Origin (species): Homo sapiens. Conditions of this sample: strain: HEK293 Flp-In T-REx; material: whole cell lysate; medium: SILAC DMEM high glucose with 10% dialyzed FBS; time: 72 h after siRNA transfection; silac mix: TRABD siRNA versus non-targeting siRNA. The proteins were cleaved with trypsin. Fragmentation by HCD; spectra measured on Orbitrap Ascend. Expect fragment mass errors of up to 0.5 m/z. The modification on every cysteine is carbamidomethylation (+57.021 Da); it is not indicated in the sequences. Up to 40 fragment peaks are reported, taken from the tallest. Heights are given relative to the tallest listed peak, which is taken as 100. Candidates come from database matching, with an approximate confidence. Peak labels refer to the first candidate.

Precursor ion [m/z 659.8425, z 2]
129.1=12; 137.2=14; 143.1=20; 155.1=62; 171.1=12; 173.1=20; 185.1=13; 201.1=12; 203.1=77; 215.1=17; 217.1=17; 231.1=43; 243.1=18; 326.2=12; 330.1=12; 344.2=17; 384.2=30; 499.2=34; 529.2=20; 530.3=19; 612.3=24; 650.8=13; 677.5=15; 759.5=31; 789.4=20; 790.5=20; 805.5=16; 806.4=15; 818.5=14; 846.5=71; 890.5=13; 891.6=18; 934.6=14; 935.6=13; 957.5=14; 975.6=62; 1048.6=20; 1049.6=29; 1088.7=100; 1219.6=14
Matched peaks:
137.2 → y1-H2O
155.1 → y1
203.1 → a2
231.1 → b2
326.2 → b3-H2O
344.2 → b3
384.2 → y3
499.2 → y4
612.3 → y5
650.8 → parent-H2O²⁺
759.5 → y6
846.5 → y7
957.5 → y8-H2O
975.6 → y8
1088.7 → y9
1219.6 → y10
Peptide: VMLESFIDTQK[+8.0142]
Assignment confidence: firm
Calculated mass: 1317.6730 Da
Bonds covered: 9 of 10
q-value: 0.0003
Taxon: Homo sapiens
Measured neutral mass: 1317.670 Da
Residues the ladder does not order: T9-Q10